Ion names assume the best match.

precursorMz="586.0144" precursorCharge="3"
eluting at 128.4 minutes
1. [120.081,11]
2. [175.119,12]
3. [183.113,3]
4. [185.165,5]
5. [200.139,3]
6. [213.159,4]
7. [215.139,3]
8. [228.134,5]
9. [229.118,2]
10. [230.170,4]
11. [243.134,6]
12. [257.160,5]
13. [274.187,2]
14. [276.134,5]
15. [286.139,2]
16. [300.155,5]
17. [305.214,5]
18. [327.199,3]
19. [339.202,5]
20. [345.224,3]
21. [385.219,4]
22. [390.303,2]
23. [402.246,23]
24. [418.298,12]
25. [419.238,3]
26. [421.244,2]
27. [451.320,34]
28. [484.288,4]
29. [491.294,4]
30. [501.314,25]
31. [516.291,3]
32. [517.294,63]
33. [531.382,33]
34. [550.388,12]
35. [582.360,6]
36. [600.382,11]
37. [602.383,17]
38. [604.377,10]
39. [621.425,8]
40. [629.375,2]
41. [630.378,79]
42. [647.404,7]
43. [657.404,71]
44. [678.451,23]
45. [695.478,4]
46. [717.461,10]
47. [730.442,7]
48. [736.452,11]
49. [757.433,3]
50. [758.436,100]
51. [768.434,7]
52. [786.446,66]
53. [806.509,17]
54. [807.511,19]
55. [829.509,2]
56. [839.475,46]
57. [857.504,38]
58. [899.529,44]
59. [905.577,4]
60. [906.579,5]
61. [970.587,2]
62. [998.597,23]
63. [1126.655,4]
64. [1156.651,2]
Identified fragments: y1 = 175.119, y2 = 274.187, y3 = 345.224, y4 = 402.246, y5 = 501.314, y6 = 600.382, y7 = 657.404, y8 = 786.446, y9 = 899.529, y10 = 998.597, y11 = 1126.655, b2 = 517.294, b3 = 630.378, b4 = 758.436, b5 = 857.504, b6 = 970.587, b8 = 1156.651, y2-NH3 = 257.160, y4-NH3 = 385.219, y5-NH3 = 484.288, y8-H2O = 768.434, y10-NH3²⁺ = 491.294, a3 = 602.383, a4 = 730.442, a5 = 829.509, internal VL-CO = 185.165, internal QV-CO = 200.139, internal VL = 213.159, internal LE-CO = 215.139, internal QV = 228.134, internal LE = 243.134, internal EGV = 286.139, internal LEG = 300.155, internal PLQ = 339.202, intact tag = 305.214
Plausible peptides: {"(tmtpro)-DPLQVLEGVVGAVR": "99%"}
Modifications: a TMTpro tag on the N-terminus
Monoisotopic mass: 1755.0215 Da
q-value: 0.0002
Source protein: Neuroblastoma amplified sequence (Nbas, E9Q411)
Residues: 2045-2058
Taxon: Mus musculus
Order taken from the database: D1-P2

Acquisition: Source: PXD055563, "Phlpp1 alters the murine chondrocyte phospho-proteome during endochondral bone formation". The analysed material came from Mus musculus. Protease for the digest: trypsin. Data were collected on Orbitrap Fusion Lumos.